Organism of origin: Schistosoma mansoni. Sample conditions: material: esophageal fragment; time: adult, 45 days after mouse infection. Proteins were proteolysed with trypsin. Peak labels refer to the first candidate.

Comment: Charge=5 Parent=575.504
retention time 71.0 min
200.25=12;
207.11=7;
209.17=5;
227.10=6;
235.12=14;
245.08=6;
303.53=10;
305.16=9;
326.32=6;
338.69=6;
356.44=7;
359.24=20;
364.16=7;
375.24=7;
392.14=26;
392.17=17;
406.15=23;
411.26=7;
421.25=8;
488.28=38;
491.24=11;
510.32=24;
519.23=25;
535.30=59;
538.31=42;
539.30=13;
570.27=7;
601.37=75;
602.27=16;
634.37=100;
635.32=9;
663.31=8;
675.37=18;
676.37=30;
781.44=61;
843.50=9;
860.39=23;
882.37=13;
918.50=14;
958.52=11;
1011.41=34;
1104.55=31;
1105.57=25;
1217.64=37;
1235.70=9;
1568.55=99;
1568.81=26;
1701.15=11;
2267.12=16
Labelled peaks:
* 421.25 = y3
* 535.30 = y4
* 634.37 = y5
* 781.44 = y6
* 918.50 = y7
* 1104.55 = y9
* 1217.64 = y10
* 538.31 = b5
* 675.37 = b6
* 305.16 = y2-NH3
* 510.32 = a5
* 364.16 = int(PHE)
* 663.31 = int(PHEIGE)
Likeliest peptide: RLPNGHLGISFTPHEIGEHFVNVFR (0.90)
Modified residues: none
Matched intensity: 38%
Bond coverage: 9 of 24
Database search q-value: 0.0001
Neutral mass: 2872.484 Da